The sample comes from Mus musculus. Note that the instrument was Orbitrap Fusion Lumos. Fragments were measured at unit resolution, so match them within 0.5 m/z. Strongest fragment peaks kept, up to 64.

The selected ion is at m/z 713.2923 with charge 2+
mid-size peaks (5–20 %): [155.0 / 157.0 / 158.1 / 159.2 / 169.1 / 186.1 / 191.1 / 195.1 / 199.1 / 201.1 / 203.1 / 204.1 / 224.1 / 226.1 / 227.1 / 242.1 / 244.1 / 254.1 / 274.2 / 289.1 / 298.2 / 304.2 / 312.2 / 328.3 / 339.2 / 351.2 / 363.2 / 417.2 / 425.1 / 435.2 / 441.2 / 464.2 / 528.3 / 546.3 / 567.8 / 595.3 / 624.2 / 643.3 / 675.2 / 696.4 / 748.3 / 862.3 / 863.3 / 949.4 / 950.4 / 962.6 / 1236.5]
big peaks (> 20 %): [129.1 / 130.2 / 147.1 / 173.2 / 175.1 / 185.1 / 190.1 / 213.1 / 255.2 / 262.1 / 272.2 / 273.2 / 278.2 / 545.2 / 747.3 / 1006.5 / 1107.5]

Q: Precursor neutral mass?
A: Subtract 1.00728 from the m/z and multiply the result by 2: 1424.570 Da.

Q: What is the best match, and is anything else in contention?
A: [Acetyl]-M[Oxidation]ETGSDSDQLER
Estimated probability: 99%

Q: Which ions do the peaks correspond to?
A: 175.1 y1+, 304.2 y2+, 417.2 y3+, 545.2 y4+, 747.3 y6+, 862.3 y7+, 949.4 y8+, 1006.5 y9+, 1107.5 y10+, 1236.5 y11+, 190.1 b1+, 157.0 y1-H2O+, 528.3 y4-NH3+, 643.3 y5-NH3+, 748.3 y6+ iso1

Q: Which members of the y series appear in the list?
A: y1, y2, y3, y4, y6, y7, y8, y9, y10 and y11.

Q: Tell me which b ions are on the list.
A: b1.